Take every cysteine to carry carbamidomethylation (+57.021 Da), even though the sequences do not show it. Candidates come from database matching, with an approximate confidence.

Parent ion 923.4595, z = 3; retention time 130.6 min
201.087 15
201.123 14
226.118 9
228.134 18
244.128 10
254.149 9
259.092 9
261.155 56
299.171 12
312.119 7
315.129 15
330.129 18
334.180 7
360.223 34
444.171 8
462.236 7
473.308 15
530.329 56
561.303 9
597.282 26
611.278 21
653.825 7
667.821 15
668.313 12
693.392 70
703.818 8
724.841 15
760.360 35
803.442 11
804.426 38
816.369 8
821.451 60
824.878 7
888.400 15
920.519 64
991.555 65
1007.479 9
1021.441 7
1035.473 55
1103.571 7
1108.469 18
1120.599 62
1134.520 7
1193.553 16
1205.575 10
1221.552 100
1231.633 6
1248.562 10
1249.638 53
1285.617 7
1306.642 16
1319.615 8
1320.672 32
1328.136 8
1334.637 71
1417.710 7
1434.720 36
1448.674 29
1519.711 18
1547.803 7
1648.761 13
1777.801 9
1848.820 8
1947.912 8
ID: ISADTERDFWLNAEEAVQYGLVNK, 99%
PTMs: none
Calculated mass: 2767.3453 Da
Precursor error: +4.1 ppm
Share of listed intensity explained: 89%
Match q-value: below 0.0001
Protein: ATP-dependent Clp protease proteolytic subunit 2 (clpP2, Q9HYR9)
Protein positions: 165-188
Organism: Pseudomonas aeruginosa
Neutral mass: 2767.357 Da
Residues whose order the peaks leave open: A3-D8, N23-K24
Peak annotations:
261.155 y_2
360.223 y_3
473.308 y_4
530.329 y_5
693.392 y_6
821.451 y_7
920.519 y_8
991.555 y_9
1120.599 y_10
1249.638 y_11
1320.672 y_12
1434.720 y_13
1547.803 y_14
1328.136 y_23^2
201.123 b_2
888.400 b_8
1035.473 b_9
1221.552 b_10
611.278 b_10^2
1334.637 b_11
667.821 b_11^2
1448.674 b_12
724.841 b_12^2
1519.711 b_13
760.360 b_13^2
1648.761 b_14
824.878 b_14^2
1777.801 b_15
1947.912 b_17
244.128 y_2-17
804.426 y_7-17
1103.571 y_10-17
1231.633 y_11-18
1319.615 y_23-17^2
254.149 b_3-18
816.369 b_14-17^2
1007.479 a_9
1193.553 a_10
1306.642 a_11
201.087 int AE
228.134 int LN
259.092 int EE
299.171 int LNA
312.119 int AEE-18
315.129 int NAE
330.129 int AEE
444.171 int NAEE
462.236 int AVQY

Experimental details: organism=Pseudomonas aeruginosa PAO1. Cells lysed by sonication; protein precipitated with ammonium acetate in methanol, reduced, alkylated and digested with trypsin; nanoLC-MS/MS on an EASY-nLC 1000 with a Q Exactive Plus, label-free shotgun proteomics. Recorded for this sample: strain: PAO1; material: cell lysate; medium: iron-starvation medium. Proteolysis was carried out with trypsin.